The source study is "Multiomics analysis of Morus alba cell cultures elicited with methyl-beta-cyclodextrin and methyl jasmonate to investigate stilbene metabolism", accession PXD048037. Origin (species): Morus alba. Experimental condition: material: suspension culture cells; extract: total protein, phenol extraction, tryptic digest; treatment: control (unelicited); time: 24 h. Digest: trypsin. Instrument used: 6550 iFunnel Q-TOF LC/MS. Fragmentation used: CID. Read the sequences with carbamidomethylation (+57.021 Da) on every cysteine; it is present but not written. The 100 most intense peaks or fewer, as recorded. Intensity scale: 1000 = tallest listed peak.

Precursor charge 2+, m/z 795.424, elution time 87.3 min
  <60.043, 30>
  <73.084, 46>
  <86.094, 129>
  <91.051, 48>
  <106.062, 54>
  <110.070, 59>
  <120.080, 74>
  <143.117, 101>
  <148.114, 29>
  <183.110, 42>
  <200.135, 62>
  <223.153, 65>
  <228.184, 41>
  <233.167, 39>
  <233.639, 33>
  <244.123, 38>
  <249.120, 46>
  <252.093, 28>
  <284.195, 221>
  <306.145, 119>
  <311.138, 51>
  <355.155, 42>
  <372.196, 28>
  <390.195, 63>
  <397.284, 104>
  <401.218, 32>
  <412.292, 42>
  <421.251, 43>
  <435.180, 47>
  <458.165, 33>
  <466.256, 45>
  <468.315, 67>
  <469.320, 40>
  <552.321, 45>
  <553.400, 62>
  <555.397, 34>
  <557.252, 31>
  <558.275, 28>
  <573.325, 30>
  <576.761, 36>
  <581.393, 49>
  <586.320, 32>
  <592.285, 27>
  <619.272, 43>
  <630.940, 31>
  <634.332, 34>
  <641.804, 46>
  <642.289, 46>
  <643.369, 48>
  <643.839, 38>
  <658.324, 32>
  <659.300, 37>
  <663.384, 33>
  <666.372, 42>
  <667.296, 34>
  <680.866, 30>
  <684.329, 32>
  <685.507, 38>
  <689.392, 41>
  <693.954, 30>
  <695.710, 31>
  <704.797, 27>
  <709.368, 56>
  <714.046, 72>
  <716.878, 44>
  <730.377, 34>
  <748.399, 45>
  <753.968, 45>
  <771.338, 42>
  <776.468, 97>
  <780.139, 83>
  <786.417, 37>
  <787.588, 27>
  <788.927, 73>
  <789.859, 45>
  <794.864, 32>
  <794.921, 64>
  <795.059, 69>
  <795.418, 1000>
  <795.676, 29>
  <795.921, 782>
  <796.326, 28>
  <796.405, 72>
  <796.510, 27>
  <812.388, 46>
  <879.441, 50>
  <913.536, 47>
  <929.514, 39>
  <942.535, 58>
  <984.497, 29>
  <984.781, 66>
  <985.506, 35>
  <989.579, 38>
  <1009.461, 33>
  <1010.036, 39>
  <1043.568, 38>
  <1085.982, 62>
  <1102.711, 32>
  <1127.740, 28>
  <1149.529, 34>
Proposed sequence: SAFELEHIIEFVR
Chance of being right: 99%
Other contenders: nothing close
Molecular formula: C74H112N18O21; Cleavages seen: 6 of 12; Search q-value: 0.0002; Protein: protein disulfide-isomerase (L484_009835, W9SCL0); Protein positions: 374-386; Order not shown by the fragments: S1-F3, L5-E6, I9-E10, F11-R13
Annotated peaks: 421.251 is y3, 663.384 is y5, 776.468 is y6, 913.536 is y7, 306.145 is b3, 435.180 is b4, 634.332 is y10-NH3++, 659.300 is b6-H2O, 60.043 is a1, 786.417 is parent-H2O++, 795.418 is parent++, 86.094 is L/I immonium, 110.070 is H immonium, 120.080 is F immonium, 795.921 is parent++ isotope